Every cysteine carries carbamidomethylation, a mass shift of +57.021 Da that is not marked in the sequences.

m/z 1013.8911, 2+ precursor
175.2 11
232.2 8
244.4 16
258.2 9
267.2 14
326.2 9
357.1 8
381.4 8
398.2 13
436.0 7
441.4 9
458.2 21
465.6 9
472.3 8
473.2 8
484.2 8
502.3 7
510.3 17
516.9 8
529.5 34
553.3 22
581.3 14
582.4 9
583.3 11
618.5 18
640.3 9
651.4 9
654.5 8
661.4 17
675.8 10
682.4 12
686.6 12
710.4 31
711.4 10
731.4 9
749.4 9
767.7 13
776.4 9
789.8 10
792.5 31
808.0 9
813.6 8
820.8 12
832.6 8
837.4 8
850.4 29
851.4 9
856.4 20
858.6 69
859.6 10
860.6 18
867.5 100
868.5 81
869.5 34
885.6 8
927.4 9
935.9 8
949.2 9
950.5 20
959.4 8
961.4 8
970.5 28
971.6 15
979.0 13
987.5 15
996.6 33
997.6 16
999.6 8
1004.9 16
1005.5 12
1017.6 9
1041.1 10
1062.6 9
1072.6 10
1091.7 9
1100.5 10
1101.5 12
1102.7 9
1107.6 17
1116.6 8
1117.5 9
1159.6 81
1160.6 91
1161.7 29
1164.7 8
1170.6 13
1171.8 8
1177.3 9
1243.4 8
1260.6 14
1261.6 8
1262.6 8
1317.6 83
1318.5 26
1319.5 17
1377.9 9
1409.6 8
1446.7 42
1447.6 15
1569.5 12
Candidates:
  AGEEGHEGCSYTMCPEGR (99%)
Modifications: only the fixed ones
Chemical formula: C79H119N25O32S3
Calculated mass: 2025.7615 Da
Mass error: +3.0 ppm
Bond coverage: 11 of 17
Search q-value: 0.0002
Protein: Tensin-2 (TNS2, Q63HR2)
Residues: 760-777
What each peak is:
y(11)+: 1317.6
y(12)+: 1446.7
b(7)+: 710.4
y(13)++: 792.5
y(7)+: 850.4
y(11)+ M+1: 1318.5
a(6)+: 553.3
y(4)+: 458.2
y(5)+: 618.5
precursor-H2O++: 1004.9
y(12)+ M+1: 1447.6
b(6)+: 581.3
y(10)+: 1260.6
b(14)+: 1569.5
a(7)+: 682.4
y(1)+: 175.2
y(9)+: 1100.5
b(7)+ M+1: 711.4
b(3)+: 258.2
y(6)+ or b(8)-H2O+: 749.4
b(9)+: 927.4
y(7)+ M+1: 851.4
y(6)-H2O+: 731.4
b(13)+: 1409.6
y(2)+: 232.2
y(10)+ M+1: 1261.6
y(15)++: 885.6

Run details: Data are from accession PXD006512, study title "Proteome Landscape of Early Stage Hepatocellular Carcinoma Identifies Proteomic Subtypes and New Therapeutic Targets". The analysed material came from Homo sapiens. Proteolytic enzyme: trypsin. Instrument: Orbitrap Fusion (fragmentation by HCD). Expect fragment mass errors of up to 0.5 m/z.